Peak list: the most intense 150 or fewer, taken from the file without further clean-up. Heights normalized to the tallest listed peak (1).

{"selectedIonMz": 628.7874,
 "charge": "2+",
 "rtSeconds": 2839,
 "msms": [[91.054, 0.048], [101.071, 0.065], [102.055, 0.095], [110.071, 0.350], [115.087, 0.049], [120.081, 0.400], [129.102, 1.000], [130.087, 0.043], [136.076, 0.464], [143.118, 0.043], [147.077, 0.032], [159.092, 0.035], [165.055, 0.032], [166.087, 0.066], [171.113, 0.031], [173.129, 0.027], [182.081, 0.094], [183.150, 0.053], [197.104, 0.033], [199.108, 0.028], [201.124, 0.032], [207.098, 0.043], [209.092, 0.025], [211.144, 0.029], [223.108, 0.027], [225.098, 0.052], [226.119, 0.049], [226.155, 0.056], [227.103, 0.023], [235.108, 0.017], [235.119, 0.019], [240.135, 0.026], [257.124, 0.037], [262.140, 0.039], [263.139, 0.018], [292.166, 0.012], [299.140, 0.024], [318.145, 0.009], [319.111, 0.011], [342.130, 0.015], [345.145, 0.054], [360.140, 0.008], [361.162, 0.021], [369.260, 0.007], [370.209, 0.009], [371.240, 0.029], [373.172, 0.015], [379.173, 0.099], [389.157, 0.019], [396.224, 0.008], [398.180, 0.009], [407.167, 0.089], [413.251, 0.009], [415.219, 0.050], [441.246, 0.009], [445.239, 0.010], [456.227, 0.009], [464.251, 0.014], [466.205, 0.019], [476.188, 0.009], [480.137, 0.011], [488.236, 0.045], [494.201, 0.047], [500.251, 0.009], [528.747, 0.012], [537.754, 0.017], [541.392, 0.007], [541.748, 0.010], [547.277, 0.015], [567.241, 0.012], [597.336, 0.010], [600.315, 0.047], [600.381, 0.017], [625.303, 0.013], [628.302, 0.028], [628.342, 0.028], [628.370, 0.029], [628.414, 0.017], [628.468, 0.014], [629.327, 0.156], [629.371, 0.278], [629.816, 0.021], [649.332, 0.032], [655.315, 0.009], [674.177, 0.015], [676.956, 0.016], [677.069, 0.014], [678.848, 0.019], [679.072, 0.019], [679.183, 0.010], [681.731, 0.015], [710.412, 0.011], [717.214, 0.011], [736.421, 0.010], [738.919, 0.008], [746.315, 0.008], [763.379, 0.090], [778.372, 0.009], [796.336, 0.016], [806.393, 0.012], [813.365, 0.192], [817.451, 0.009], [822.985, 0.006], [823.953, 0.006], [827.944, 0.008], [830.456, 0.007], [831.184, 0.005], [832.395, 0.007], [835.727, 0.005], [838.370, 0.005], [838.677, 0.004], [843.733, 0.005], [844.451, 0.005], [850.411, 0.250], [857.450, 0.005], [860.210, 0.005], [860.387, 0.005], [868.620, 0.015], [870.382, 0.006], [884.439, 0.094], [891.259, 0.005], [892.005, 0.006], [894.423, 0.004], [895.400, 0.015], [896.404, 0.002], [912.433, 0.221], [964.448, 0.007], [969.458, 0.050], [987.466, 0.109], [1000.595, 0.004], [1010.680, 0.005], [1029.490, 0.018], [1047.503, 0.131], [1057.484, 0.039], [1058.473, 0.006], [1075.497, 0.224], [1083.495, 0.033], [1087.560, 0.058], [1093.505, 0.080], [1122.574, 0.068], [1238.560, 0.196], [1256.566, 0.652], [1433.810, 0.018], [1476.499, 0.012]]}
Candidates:
* [Gln->pyro-Glu]-QASHSYRVYY (prob. 99%)
Modified residues: cyclisation to pyroglutamate on the N-terminus; Molecular formula: C58H77N15O17; Theoretical neutral mass: 1255.5622 Da; Explained intensity: 45%; From protein: Protein SCO2 homolog, mitochondrial (SCO2, O43819); Species: Homo sapiens; Order not fixed by the main ion series: Q1-A2
Peaks accounted for: 182.08 y1 | 345.15 y2 | 600.32 y4 | 763.38 y5 | 850.41 y6 | 987.47 y7 | 537.75 y8²⁺ | 407.17 b4 | 494.20 b5 | 813.37 b7 | 912.43 b8 | 1075.50 b9 | 832.40 y6-H2O | 969.46 y7-H2O | 528.75 y8-H2O²⁺ | 389.16 b4-H2O | 476.19 b5-H2O | 796.34 b7-NH3 | 398.18 b7-H2O²⁺ | 894.42 b8-H2O | 895.40 b8-NH3 | 1057.48 b9-H2O | 1058.47 b9-NH3 | 379.17 a4 | 466.21 a5 | 884.44 a8 | 1047.50 a9 | 1256.57 precursor | 101.07 Q immonium | 110.07 H immonium | 136.08 Y immonium | 896.40 b8-NH3+i

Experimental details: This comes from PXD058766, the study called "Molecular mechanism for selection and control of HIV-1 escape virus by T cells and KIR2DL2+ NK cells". The study's record names Homo sapiens and Human immunodeficiency virus 1. Experimental condition: strain: CD4.221-C*12:02; material: B lymphoblastoid cells; treatment: HIV-1 NL4-3 PolV472A infection; genotype: virus Pol V472A mutant; time: 3 days post infection; extract: HLA class I peptides (W6/32 immunoprecipitation); fraction: even fraction pool. The samples were not digested with a protease. The peptides were measured on Q Exactive HF.